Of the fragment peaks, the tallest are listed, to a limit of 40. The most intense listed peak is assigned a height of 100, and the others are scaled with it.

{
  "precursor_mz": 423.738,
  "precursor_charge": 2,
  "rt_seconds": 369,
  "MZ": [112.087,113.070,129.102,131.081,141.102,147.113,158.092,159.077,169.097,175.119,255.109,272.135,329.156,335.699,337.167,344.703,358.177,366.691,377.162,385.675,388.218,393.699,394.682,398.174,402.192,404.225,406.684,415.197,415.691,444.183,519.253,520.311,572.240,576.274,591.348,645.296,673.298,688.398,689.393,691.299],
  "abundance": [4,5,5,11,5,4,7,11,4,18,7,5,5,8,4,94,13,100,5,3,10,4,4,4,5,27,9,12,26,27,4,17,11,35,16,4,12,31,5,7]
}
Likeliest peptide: ASPASASKK (very strong, 99%)
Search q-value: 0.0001
Protein match: RNA polymerase sigma factor SigA (sigA, B2UM02)
Protein's organism: Akkermansia muciniphila
Measured neutral mass: 845.461 Da
Ions assigned:
129.102 → y1-H2O
131.081 → a2
147.113 → y1
159.077 → b2
335.699 → y7-H2O²⁺
344.703 → y7²⁺
388.218 → y8²⁺
520.311 → y5
591.348 → y6
688.398 → y7
Likely interfering peptide: DRGDQTR, charge 2, m/z 424.20; its peaks: y1 175.119, b2 272.135, b3 329.156, y3 404.225, b4 444.183, y4 519.253, b5 572.240, y5 576.274

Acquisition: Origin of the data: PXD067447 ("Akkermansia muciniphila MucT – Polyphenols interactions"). organism=Akkermansia muciniphila ATCC BAA-835. The protease here was trypsin. Instrument = Orbitrap Exploris 480; fragmentation = HCD.